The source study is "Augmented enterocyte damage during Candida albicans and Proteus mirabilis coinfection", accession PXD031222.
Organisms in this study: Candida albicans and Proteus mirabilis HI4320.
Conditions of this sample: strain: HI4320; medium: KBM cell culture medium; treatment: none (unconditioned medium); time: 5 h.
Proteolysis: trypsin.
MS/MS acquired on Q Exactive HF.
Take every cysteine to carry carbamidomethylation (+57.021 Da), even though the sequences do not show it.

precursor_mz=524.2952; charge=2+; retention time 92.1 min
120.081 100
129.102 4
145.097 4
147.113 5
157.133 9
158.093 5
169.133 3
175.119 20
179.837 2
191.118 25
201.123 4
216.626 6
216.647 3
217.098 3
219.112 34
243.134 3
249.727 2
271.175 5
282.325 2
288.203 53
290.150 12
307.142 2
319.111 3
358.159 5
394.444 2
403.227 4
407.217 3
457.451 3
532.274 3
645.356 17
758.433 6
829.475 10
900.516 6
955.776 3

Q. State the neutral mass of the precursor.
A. The calculation (m/z − 1.00728) × 2 returns 1046.576 Da.

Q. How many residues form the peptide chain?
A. 9 residues in total.

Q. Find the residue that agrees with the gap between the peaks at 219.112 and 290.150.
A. The observed gap, 71.038, agrees with the residue mass of alanine (A), 71.037.

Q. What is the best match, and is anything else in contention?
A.
  FAAIIEDIR - 99%

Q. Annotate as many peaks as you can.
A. {"120.081": "imm. F", "288.203": "y2", "219.112": "b2", "191.118": "a2", "175.119": "y1", "645.356": "b6", "290.150": "b3", "829.475": "y7", "900.516": "y8", "758.433": "y6", "158.093": "y1-NH3", "271.175": "y2-NH3", "358.159": "internal IED", "403.227": "b4", "532.274": "y4", "243.134": "internal IE"}

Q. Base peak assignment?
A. mz=120.081; ion=imm. F; description=the immonium ion of phenylalanine

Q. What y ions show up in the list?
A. y1, y2, y4, y6, y7 and y8.